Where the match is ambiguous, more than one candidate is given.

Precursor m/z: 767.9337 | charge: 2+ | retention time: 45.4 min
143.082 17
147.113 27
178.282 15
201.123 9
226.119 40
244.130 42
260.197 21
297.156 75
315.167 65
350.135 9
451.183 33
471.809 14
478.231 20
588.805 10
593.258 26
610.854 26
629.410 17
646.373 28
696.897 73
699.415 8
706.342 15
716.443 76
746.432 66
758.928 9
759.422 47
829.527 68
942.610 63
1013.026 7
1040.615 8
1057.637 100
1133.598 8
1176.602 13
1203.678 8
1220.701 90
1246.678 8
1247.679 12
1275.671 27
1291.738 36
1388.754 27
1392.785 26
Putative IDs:
#1 (+43.01)-VTAYDLLSNRVIK | 0.90
Mods: carbamylation on the N-terminus
Formula: C68H115N19O21
Error: +0.9 ppm
Matched intensity: 92%
Bond coverage: 11 of 12
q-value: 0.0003
Protein: PMS1 protein homolog 1 (PMS1, P54277)
Position in protein: 560-572
Measured neutral mass: 1533.853 Da
Explained peaks: 143.08 (b1), 147.11 (y1), 201.12 (internal LS), 226.12 (b2-H2O), 244.13 (b2), 260.20 (y2), 297.16 (b3-H2O), 315.17 (b3), 350.14 (internal AYD), 451.18 (internal TAYD), 471.81 (y8^2+), 478.23 (b4), 588.81 (b10^2+), 593.26 (b5), 610.85 (y10^2+), 629.41 (y5), 646.37 (y11^2+), 696.90 (y12^2+), 699.42 (y6-NH3), 706.34 (b6), 716.44 (y6), 758.93 (precursor-H2O^2+), 759.42 (precursor-NH3^2+), 829.53 (y7), 942.61 (y8), 1040.62 (y9-NH3), 1057.64 (y9), 1176.60 (b10), 1203.68 (y10-NH3), 1220.70 (y10), 1247.68 (a11), 1275.67 (b11), 1291.74 (y11), 1388.75 (b12), 1392.79 (y12)

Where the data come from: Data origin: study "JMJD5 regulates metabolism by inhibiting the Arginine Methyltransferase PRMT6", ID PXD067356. The study covers Homo sapiens and Mus musculus. enzyme=trypsin. Peptides were fragmented with HCD and the spectra were recorded on Orbitrap Fusion Lumos.